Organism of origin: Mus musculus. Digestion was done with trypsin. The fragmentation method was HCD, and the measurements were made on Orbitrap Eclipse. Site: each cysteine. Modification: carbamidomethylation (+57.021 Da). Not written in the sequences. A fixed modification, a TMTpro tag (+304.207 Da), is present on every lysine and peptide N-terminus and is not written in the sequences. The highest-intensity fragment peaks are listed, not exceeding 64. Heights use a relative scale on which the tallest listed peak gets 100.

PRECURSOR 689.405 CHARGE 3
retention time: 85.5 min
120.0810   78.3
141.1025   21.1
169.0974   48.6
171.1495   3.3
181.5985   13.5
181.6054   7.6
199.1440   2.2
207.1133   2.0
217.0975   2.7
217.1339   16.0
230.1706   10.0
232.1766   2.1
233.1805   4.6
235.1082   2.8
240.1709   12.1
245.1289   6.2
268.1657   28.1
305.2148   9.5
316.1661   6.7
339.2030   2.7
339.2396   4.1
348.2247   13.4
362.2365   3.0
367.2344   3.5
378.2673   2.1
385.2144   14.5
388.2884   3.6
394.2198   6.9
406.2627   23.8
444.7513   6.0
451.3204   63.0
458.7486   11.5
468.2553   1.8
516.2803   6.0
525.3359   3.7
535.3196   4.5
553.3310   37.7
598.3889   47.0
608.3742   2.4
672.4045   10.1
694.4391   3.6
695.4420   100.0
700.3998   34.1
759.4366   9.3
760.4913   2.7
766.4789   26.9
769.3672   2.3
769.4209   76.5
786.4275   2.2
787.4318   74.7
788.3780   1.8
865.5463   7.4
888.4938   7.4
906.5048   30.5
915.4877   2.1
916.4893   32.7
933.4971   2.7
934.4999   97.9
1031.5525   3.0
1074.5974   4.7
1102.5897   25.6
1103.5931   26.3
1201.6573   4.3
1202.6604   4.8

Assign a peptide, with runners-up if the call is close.
TFFSFPAVVAPFK
Match confidence: 0.99
Next best: none found

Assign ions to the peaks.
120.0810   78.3 imm F
141.1025   21.1 PA-CO internal
169.0974   48.6 PA internal
171.1495   3.3 VV-CO internal
181.5985   13.5 unknown
181.6054   7.6 unknown
199.1440   2.2 VV internal
207.1133   2.0 FS-CO internal
217.0975   2.7 FS-H2O internal
217.1339   16.0 FP-CO internal
230.1706   10.0 unknown
232.1766   2.1 unknown
233.1805   4.6 unknown
235.1082   2.8 FS internal
240.1709   12.1 unknown
245.1289   6.2 FP internal
268.1657   28.1 PAV internal
305.2148   9.5 tag ion
316.1661   6.7 FPA internal
339.2030   2.7 unknown
339.2396   4.1 unknown
348.2247   13.4 y3++
362.2365   3.0 unknown
367.2344   3.5 PAVV internal
378.2673   2.1 a1
385.2144   14.5 unknown
388.2884   3.6 unknown
394.2198   6.9 unknown
406.2627   23.8 b1
444.7513   6.0 unknown
451.3204   63.0 y1
458.7486   11.5 unknown
468.2553   1.8 unknown
516.2803   6.0 unknown
525.3359   3.7 a2
535.3196   4.5 b2-H2O
553.3310   37.7 b2
598.3889   47.0 y2
608.3742   2.4 unknown
672.4045   10.1 a3
694.4391   3.6 unknown
695.4420   100.0 y3
700.3998   34.1 b3
759.4366   9.3 a4
760.4913   2.7 unknown
766.4789   26.9 y4
769.3672   2.3 unknown
769.4209   76.5 b4-H2O
786.4275   2.2 unknown
787.4318   74.7 b4
788.3780   1.8 unknown
865.5463   7.4 y5
888.4938   7.4 unknown
906.5048   30.5 a5
915.4877   2.1 unknown
916.4893   32.7 b5-H2O
933.4971   2.7 unknown
934.4999   97.9 b5
1031.5525   3.0 b6
1074.5974   4.7 a7
1102.5897   25.6 b7
1103.5931   26.3 b7 isotope
1201.6573   4.3 b8
1202.6604   4.8 b8 isotope

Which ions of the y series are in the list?
y1, y2, y3, y4 and y5.

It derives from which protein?
Glycine--tRNA ligase (Gars1, Q9CZD3), residues 593 to 605.